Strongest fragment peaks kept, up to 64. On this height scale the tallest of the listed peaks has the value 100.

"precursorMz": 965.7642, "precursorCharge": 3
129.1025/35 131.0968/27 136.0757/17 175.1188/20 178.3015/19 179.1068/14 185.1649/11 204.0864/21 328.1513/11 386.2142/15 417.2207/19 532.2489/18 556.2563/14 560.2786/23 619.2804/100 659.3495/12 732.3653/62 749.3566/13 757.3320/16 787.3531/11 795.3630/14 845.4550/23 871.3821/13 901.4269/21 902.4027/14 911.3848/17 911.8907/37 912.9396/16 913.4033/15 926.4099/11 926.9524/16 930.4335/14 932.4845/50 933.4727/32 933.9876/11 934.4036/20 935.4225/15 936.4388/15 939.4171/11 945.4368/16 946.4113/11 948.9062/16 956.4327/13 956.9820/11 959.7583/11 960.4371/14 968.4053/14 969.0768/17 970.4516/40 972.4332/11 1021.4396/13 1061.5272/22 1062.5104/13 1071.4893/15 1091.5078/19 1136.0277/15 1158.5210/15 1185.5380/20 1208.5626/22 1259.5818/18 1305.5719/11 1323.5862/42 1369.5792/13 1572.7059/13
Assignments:
* 175.1188 = y1
* 417.2207 = y3
* 532.2489 = y4
* 556.2563 = b5
* 619.2804 = y5
* 732.3653 = y6
* 845.4550 = y7
* 871.3821 = b8
* 932.4845 = y8
* 933.4727 = y8 isotope
* 959.7583 = precursor-18^3+
* 970.4516 = b9
* 1061.5272 = y9
* 1071.4893 = b10
* 1185.5380 = b11
* 1208.5626 = y10
* 1259.5818 = y11-64
* 1305.5719 = y11-18
* 1323.5862 = y11
* 1572.7059 = b14
Peptide: VAM(+15.99)THPM(+15.99)AVTNC(+57.02)NIDM(+15.99)ESLISDQNR, almost certain, 99%
Mods: oxidation on M3, oxidation on M7, carbamidomethylation on C12 and oxidation on M16; Molecular formula: C115H191N35O44S4; Intensity explained: 45%; Protein match: Coatomer subunit gamma (At4g34450, Q0WW26); Protein positions: 319-343; Species: Arabidopsis thaliana

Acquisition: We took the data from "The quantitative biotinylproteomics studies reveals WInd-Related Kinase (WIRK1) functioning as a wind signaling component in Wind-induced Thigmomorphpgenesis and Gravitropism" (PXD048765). This one is from Arabidopsis thaliana. Conditions of this sample: material: aerial parts; treatment: wind 4 m/s for 5 min; genotype: MKK1-TurboID transgenic. The instrument in this experiment was Orbitrap Fusion Lumos.